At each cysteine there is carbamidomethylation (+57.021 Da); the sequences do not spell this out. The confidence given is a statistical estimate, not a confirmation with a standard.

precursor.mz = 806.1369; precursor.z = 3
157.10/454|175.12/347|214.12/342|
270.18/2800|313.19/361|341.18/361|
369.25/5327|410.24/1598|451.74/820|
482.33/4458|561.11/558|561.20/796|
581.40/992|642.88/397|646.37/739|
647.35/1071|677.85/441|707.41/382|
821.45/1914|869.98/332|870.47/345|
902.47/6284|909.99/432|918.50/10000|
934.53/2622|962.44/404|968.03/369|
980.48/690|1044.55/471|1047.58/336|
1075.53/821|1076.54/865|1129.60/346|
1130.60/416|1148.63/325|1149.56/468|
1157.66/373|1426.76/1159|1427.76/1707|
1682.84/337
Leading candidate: (carb)-LIVLVPPSKPTVNIPSSATIGNR (high)
Mods: carbamylation on the N-terminus; Chemical formula: C108H186N30O32; Calculated mass: 2415.3849 Da; Error: +1.6 ppm; Bond coverage: 11 of 22; Protein: Junctional adhesion molecule A (F11R, Q9Y624); Residues: 126-148; Observed mass: 2415.389 Da; Residues the ladder does not order: S8-K9, P10-V12, N13-I14, P15-N22
What each peak is: 157.10 b1; 175.12 y1; 214.12 internal-VN; 270.18 b2; 313.19 internal-PSK; 369.25 b3; 410.24 internal-PPSK; 451.74 y9(2+); 482.33 b4; 581.40 b5; 821.45 y16(2+); 869.98 y17(2+); 902.47 y9; 909.99 y18-NH3(2+); 918.50 y18(2+); 968.03 y19(2+); 1129.60 y11; 1130.60 y11+i; 1426.76 y14; 1427.76 y14+i

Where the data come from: The sample originates from Homo sapiens. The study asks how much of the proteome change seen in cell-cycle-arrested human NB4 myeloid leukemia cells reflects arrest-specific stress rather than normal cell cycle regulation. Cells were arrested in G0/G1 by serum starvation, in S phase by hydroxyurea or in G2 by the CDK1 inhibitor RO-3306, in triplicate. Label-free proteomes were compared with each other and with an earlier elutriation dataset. The sample: strain: NB4; material: cells; medium: RPMI-1640; method: label-free nanoLC-MS/MS, Q Exactive, Top10 HCD. Digest: trypsin. The fragments were produced by HCD.